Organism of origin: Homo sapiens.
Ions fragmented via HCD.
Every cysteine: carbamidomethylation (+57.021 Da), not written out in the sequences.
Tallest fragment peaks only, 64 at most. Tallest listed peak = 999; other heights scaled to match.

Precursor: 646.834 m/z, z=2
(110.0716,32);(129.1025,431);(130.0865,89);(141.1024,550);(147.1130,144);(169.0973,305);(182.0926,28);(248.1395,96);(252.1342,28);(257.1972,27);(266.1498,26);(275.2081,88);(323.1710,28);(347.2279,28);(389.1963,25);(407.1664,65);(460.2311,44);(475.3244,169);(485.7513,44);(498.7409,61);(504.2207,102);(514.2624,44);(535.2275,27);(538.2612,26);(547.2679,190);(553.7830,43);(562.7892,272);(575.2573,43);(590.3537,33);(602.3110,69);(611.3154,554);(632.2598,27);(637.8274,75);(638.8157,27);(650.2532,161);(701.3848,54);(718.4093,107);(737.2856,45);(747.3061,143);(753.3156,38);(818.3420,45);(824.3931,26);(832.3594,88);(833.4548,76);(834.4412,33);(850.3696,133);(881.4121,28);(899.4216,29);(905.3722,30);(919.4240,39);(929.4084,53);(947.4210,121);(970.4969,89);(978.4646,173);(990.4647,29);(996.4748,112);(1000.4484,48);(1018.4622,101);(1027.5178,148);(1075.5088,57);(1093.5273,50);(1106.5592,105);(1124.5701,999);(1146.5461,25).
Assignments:
m/z 147.1130: y(1)
m/z 275.2081: y(2)
m/z 475.3244: y(4)
m/z 590.3537: y(5)
m/z 718.4093: y(6)
m/z 970.4969: y(8)
m/z 485.7513: y(8)^2+
m/z 1027.5178: y(9)
m/z 514.2624: y(9)^2+
m/z 1124.5701: y(10)
m/z 562.7892: y(10)^2+
m/z 611.3154: y(11)^2+
m/z 169.0973: b(2)
m/z 266.1498: b(3)
m/z 323.1710: b(4)
m/z 460.2311: b(5)
m/z 575.2573: b(6)
m/z 818.3420: b(8)
m/z 905.3722: b(9)
m/z 1018.4622: b(10)
m/z 1146.5461: b(11)
m/z 129.1025: y(1)-H2O
m/z 130.0865: y(1)-NH3
m/z 257.1972: y(2)-H2O
m/z 701.3848: y(6)-NH3
m/z 1106.5592: y(10)-H2O
m/z 553.7830: y(10)-H2O^2+
m/z 602.3110: y(11)-H2O^2+
m/z 248.1395: b(3)-H2O
m/z 1000.4484: b(10)-H2O
m/z 141.1024: a(2)
m/z 990.4647: a(10)
m/z 637.8274: p-H2O^2+
m/z 252.1342: internal-PPG
m/z 389.1963: internal-PPGH
m/z 407.1664: internal-PGHD
m/z 504.2207: internal-PPGHD
m/z 535.2275: internal-PGHDQ
m/z 650.2532: internal-PGHDQD
m/z 110.0716: imm H
Peptide call: APPGHDQDSLKK
Est. probability: 99%
Next best: n/a
Modifications: none | Molecular formula: C55H89N17O19 | Calculated monoisotopic mass: 1291.6521 Da | Intensity explained: 77% | Backbone bonds with an ion: 11 of 11 | Protein's organism: Homo sapiens | Observed mass: 1291.653 Da